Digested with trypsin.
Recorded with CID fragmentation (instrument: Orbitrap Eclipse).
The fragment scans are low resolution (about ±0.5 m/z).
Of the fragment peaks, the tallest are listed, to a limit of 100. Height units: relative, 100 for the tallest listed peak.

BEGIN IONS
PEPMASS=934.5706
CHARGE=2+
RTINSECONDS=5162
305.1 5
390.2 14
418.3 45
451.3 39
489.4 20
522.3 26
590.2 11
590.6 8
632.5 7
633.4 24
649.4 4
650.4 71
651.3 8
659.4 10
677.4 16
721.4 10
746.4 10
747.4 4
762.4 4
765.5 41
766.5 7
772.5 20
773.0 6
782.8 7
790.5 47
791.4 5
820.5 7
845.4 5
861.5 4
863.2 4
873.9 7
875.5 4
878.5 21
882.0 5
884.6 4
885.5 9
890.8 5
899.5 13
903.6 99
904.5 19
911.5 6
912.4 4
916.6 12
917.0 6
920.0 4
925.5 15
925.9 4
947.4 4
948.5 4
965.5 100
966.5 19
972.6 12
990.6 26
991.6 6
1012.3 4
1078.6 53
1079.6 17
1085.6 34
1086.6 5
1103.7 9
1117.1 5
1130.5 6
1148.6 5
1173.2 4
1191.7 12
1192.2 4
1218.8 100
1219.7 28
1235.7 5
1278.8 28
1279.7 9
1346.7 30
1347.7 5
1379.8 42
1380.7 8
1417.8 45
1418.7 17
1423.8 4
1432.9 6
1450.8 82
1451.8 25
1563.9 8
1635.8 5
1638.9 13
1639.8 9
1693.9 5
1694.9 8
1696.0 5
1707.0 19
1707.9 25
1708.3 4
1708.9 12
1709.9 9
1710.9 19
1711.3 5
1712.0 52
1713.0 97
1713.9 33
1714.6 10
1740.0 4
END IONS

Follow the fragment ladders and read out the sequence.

Precursor (2+) at m/z 934.5706: neutral mass 1867.127 Da.

Here is the y series, read from the C-terminus and starting from water plus a proton (19.018):
y1 451.3: +432.3 = K(+304.21)
y2 522.3: +71.0 = A
y3 650.4: +128.1 = Q
y4 765.5: +115.1 = D
y5 878.5: +113.0 = L/I
y6 965.5: +87.0 = S
y7 1078.6: +113.1 = L/I
y8 1191.7: +113.1 = L/I
y9 1278.8: +87.1 = S
y10 1379.8: +101.0 = T
y11 1450.8: +71.0 = A
Delta mass, final y ion to intact peptide (MH+): 417.3 = L/I with the terminal +304.21

Take a proton (1.007) as the start and read the b series from the N-terminus:
b1 418.3: +417.3 = L/I with the terminal +304.21
b2 489.4: +71.1 = A
b3 590.2: +100.8 = T
b4 677.4: +87.2 = S
b5 790.5: +113.1 = L/I
b6 903.6: +113.1 = L/I
b7 990.6: +87.0 = S
b8 1103.7: +113.1 = L/I
b9 1218.8: +115.1 = D
b10 1346.7: +127.9 = Q
b11 1417.8: +71.1 = A
Gap between the last b ion and the whole peptide (MH+, less water): 432.3 = K(+304.21)

The match is (+304.21)-IATSLISLDQAK(+304.21) (calculated mass 1867.128 Da). Caveat: nothing in these steps tells L from I.

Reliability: very high
Matched peaks: a1 at 390.2, b1 at 418.3, y1 at 451.3, b2 at 489.4, y2 at 522.3, b3 at 590.2, y3-NH3 at 633.4, a4 at 649.4, y3 at 650.4, y3 isotope at 651.3, b4-H2O at 659.4, b4 at 677.4, a5 at 762.4, y4 at 765.5, y4 isotope at 766.5, b5-H2O at 772.5, b5 at 790.5, b5 isotope at 791.4, y5-NH3 at 861.5, y5 at 878.5, b6-H2O at 885.5, b6 at 903.6, b6 isotope at 904.5, p-H2O++ at 925.5, y6-NH3 at 948.5, y6 at 965.5, y6 isotope at 966.5, b7-H2O at 972.6, b7 at 990.6, b7 isotope at 991.6, y7 at 1078.6, y7 isotope at 1079.6, b8 at 1103.7, y8 at 1191.7, b9 at 1218.8, b9 isotope at 1219.7, y9 at 1278.8, y9 isotope at 1279.7, b10 at 1346.7, b10 isotope at 1347.7, y10 at 1379.8, y10 isotope at 1380.7, b11 at 1417.8, b11 isotope at 1418.7, y11-H2O at 1432.9, y11 at 1450.8, y11 isotope at 1451.8